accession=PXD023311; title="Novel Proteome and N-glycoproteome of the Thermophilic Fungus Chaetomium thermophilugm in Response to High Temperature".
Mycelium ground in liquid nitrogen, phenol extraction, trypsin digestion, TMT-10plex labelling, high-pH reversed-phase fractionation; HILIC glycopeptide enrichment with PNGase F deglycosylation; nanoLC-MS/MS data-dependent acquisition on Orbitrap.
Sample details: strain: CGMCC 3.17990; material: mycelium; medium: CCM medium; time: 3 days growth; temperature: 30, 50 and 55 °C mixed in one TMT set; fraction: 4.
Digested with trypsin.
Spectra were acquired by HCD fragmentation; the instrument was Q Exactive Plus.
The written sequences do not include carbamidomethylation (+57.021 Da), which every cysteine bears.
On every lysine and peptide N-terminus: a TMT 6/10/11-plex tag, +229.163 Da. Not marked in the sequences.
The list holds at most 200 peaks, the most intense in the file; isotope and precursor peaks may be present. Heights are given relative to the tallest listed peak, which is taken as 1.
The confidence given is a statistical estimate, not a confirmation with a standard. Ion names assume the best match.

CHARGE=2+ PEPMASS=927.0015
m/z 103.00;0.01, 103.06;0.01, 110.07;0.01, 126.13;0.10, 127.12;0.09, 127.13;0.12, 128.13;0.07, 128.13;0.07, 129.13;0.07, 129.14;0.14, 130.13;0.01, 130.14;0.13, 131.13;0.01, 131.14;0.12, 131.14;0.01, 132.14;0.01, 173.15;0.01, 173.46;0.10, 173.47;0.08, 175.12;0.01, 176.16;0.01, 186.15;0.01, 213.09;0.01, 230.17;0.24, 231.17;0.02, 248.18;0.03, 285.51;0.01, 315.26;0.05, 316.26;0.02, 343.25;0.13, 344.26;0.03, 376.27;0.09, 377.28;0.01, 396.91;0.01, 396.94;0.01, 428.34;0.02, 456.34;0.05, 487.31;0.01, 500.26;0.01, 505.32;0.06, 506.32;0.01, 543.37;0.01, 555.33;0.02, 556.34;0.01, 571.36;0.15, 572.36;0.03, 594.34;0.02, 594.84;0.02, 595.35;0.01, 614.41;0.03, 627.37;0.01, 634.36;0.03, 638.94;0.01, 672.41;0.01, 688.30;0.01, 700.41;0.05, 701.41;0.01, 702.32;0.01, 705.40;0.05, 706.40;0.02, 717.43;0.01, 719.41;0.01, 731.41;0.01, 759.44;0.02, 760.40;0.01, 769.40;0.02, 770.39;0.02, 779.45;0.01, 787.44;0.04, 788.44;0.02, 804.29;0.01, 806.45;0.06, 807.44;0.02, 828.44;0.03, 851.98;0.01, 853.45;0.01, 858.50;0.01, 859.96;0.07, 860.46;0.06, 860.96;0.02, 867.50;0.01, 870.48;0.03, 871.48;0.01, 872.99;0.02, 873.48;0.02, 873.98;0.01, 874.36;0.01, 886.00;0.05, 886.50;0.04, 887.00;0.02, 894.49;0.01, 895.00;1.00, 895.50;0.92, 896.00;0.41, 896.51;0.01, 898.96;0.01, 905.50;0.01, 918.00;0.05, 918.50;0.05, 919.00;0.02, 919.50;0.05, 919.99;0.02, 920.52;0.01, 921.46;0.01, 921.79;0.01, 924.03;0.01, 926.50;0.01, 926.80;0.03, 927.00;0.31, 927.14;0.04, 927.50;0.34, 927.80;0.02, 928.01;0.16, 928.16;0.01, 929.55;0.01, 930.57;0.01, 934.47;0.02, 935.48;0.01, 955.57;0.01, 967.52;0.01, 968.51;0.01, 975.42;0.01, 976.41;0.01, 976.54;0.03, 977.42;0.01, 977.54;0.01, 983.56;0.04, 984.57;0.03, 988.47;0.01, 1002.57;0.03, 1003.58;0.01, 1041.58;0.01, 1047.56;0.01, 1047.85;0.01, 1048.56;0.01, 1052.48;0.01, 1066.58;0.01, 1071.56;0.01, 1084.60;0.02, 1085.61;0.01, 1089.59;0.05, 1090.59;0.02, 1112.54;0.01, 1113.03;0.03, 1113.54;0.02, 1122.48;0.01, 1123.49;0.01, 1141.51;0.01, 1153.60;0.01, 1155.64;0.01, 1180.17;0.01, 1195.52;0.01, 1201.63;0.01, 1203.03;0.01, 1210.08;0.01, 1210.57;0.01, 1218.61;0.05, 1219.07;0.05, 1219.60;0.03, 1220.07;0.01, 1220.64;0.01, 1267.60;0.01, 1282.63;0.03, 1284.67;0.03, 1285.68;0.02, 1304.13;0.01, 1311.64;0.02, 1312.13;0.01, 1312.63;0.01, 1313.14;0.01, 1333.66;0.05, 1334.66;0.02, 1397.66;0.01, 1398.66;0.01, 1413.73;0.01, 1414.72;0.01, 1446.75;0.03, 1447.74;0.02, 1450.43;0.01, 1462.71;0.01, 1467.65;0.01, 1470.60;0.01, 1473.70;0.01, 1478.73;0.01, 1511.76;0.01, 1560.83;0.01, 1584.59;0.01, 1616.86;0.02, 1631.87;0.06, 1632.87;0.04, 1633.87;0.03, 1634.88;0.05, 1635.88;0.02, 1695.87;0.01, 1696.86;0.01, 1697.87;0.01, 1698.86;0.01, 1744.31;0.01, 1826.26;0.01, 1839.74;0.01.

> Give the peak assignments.
  126.13 reporter
  127.12 reporter
  127.13 reporter
  128.13 reporter
  128.13 reporter
  129.13 reporter
  129.14 reporter
  130.13 reporter
  130.14 reporter
  131.13 reporter
  131.14 reporter
  131.14 reporter
  132.14 reporter 13C
  230.17 whole tag
  231.17 whole tag 13C
  315.26 a1
  316.26 a1 13C
  343.25 b1
  344.26 b1 13C
  376.27 y1
  377.28 y1 13C
  428.34 a2
  456.34 b2
  487.31 y2-H2O
  505.32 y2
  506.32 y2 13C
  543.37 a3
  571.36 b3
  572.36 b3 13C
  634.36 y3
  672.41 a4
  700.41 b4
  701.41 b4 13C
  705.40 y4
  706.40 y4 13C
  759.44 a5
  787.44 b5
  788.44 b5 13C
  806.45 y5
  807.44 y5 13C
  870.48 b6-CH4SO
  871.48 b6-CH4SO 13C
  895.00 prec-CH4SO++
  895.50 prec-CH4SO++ 13C
  896.00 prec-CH4SO++ 13C2
  896.51 prec-CH4SO++ 13C3
  918.00 prec-H2O++
  918.50 prec-H2O++ 13C
  919.00 prec-H2O++ 13C2
  919.50 prec-H2O++ 13C3
  927.00 prec++
  927.50 prec++ 13C
  928.01 prec++ 13C2
  934.47 b6
  935.48 b6 13C
  983.56 b7-CH4SO
  984.57 b7-CH4SO 13C
  1002.57 y7-CH4SO
  1003.58 y7-CH4SO 13C
  1047.56 b7
  1048.56 b7 13C
  1084.60 b8-CH4SO
  1089.59 y8-CH4SO
  1090.59 y8-CH4SO 13C
  1153.60 y8
  1155.64 b9-CH4SO
  1201.63 b9-H2O
  1282.63 y9
  1333.66 y10-CH4SO
  1334.66 y10-CH4SO 13C
  1397.66 y10
  1398.66 y10 13C
  1413.73 b11-CH4SO
  1446.75 y11-CH4SO
  1447.74 y11-CH4SO 13C

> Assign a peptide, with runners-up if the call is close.
LIDESM[+15.9949]LTAEEK (prob. 99%)

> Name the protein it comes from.
Probable Xaa-Pro aminopeptidase P (CTHT_0022480, G0S4E0, Chaetomium thermophilum), residues 668 to 679.

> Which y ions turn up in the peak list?
y1, y2, y3, y4, y5, y8, y9 and y10.

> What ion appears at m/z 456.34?
m/z 456.34 is identified as b2, representing the first 2 residues (LI), charge 1+.

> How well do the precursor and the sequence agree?
-1.1 ppm, based on a calculated m/z of 927.0025.